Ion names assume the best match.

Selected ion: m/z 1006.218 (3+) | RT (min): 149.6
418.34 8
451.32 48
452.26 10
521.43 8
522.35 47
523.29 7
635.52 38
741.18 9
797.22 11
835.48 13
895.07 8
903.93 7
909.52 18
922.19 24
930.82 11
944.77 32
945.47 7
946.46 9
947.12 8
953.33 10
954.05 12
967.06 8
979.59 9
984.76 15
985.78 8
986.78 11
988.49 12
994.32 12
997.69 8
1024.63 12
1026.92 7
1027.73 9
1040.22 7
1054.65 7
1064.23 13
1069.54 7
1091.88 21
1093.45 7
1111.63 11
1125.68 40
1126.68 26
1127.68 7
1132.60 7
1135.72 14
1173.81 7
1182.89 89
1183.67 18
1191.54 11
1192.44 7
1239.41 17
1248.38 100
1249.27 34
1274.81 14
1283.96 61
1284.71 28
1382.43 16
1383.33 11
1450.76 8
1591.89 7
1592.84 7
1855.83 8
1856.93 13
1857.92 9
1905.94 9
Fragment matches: 1248.38 [b20++]; 1283.96 [b21++]; 451.32 [y1]; 522.35 [y2]; 1125.68 [b8]; 635.52 [y3]; 944.77 [b15-H2O++]; 1126.68 [b8 iso1]; 1091.88 [b17++]; 909.52 [b6]; 1239.41 [b20-H2O++]; 1274.81 [b21-H2O++]; 835.48 [y5]; 1024.63 [b7]; 1191.54 [b19++ or y19++]; 1111.63 [y7]; 452.26 [y1 iso1]; 953.33 [b15++]; 946.46 [y14++ or y6-H2O]; 1905.94 [b15]; 418.34 [b1]; 521.43 [a2]; 895.07 [b14-H2O++]; 1054.65 [y16++]; 1026.92 [b16++]; 903.93 [b14++]; 523.29 [y2 iso1]; 1592.84 [b12 iso1]; 1591.89 [b12]
Interpretation: [TMTpro]-LMSSSVDTPQQLQSVFESLIAK[TMTpro]
Match probability: 0.99
PTMs: a TMTpro tag on the N-terminus and a TMTpro tag on K22
Molecular formula: C121[13C]14H224N28[15N]4O42S
Calculated monoisotopic mass: 3015.6448 Da
Intensity explained: 56%
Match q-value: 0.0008
Source protein: 1-phosphatidylinositol 3-phosphate 5-kinase (PIKFYVE, Q9Y2I7)
Neutral mass: 3015.632 Da

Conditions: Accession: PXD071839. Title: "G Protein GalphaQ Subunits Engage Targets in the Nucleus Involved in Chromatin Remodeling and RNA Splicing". Taxon: Homo sapiens. The sample: strain: HEK293A; material: cells; extract: streptavidin pulldown of biotinylated proteins; multiplexed conditions: Galphaq(Q209L)-TurboID, Galphaq(wild type)-TurboID, TurboID-CaaX control. Digested with trypsin. Instrument and fragmentation method: Orbitrap Fusion, CID. The fragment scans are low resolution (about ±0.5 m/z).